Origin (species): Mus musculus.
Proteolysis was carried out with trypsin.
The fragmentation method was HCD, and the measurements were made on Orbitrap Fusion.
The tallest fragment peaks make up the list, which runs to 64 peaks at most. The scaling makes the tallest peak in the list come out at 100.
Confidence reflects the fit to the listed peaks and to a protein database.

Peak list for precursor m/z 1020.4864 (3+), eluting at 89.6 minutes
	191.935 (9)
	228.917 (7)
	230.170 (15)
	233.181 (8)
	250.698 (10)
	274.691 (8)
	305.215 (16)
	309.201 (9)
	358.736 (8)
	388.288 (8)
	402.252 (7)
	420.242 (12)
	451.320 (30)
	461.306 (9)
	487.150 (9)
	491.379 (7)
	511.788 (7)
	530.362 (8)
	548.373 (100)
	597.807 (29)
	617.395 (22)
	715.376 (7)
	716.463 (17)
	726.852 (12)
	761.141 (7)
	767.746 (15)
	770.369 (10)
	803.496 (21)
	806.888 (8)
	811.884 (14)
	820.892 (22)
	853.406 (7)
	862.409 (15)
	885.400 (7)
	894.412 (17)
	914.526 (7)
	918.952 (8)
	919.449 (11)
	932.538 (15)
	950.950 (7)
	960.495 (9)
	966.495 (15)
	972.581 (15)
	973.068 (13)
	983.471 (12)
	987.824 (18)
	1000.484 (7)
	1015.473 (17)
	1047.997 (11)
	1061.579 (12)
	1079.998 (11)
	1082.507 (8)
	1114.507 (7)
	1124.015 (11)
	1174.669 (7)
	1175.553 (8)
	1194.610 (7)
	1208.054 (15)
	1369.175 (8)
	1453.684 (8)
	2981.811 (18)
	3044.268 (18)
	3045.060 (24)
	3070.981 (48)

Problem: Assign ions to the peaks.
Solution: y1 (451.320) | y2 (548.373) | y2²⁺ (274.691) | y3 (715.376) | b1 (420.242) | b6²⁺ (511.788) | b8 (1194.610) | b8²⁺ (597.807) | b10²⁺ (726.852) | b11²⁺ (770.369) | b12²⁺ (820.892) | b13²⁺ (894.412) | b14²⁺ (950.950) | b15²⁺ (1015.473) | b16²⁺ (1079.998) | y2-H2O (530.362) | y3-H3PO4 (617.395) | y3-H3PO4²⁺ (309.201) | y4-H3PO4 (716.463) | y4-H3PO4²⁺ (358.736) | y5-H3PO4 (803.496) | y5-H3PO4²⁺ (402.252) | y6-H3PO4 (932.538) | y8-H3PO4 (1174.669) | b7-H2O (1061.579) | b12-H2O²⁺ (811.884) | b13-H2O²⁺ (885.400) | b17-H2O²⁺ (1114.507) | parent-H3PO4³⁺ (987.824) | whole tag (305.215)

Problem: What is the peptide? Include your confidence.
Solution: (tmtpro)-DRFGLEGDEESTM(ox)LEESVS(ph)PK(tmtpro)
Confidence: 99%

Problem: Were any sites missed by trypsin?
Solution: 1 altogether: after R2.

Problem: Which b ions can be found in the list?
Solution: b1, b6, b8, b10, b11, b12, b13, b14, b15 and b16.

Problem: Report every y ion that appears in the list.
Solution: y1, y2 and y3.